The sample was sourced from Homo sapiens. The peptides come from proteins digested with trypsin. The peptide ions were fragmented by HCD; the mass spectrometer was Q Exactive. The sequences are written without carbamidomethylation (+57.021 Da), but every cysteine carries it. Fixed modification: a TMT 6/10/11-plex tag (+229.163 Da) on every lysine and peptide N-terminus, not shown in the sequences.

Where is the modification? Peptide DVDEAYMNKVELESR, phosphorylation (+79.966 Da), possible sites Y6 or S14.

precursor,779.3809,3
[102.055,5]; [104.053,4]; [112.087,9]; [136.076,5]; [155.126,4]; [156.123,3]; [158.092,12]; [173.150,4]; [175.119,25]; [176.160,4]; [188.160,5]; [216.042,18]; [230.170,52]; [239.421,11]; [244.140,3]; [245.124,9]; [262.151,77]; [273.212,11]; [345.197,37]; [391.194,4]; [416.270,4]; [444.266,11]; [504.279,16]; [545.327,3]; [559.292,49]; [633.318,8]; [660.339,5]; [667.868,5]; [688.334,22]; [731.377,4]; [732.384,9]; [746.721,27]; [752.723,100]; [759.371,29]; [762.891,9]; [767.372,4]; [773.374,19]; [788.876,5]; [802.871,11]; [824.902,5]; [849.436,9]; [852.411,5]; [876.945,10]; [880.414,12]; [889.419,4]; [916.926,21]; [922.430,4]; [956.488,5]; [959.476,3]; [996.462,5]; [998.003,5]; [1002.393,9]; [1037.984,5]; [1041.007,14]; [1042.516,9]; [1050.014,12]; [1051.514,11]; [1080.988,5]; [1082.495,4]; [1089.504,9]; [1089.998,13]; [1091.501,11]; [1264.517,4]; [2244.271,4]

y2 at 262.151, y4 at 504.279 and b11²⁺ at 916.926 will fit Y6 but will not fit S14. The modification sits at Y6, so the peptide is DVDEAY(ph)MNKVELESR.

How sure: 0.99
Peak labels: 262.151 = y2, 230.170 = tag ion, 559.292 = b3, 345.197 = b1, 759.371 = b5, 746.721 = prec-H3PO4³⁺, 175.119 = y1, 688.334 = b4, 916.926 = b11²⁺, 773.374 = prec-H2O³⁺, 216.042 = Imm-Y(ph), 504.279 = y4, 158.092 = y1-NH3, 880.414 = y12-H2O²⁺, 444.266 = b2, 802.871 = b9²⁺, 245.124 = y2-NH3, 732.384 = y6, 1002.393 = b6, 112.087 = Imm-R-NH3, 633.318 = y5, 996.462 = y14²⁺, 852.411 = b10²⁺, 1037.984 = b13²⁺, 667.868 = y9²⁺, 102.055 = Imm-E, 136.076 = Imm-Y, 824.902 = y11²⁺, 660.339 = a4, 416.270 = a2, 104.053 = Imm-M, 391.194 = y3, 731.377 = a5, 889.419 = y12²⁺, 545.327 = y7²⁺, 244.140 = y2-H2O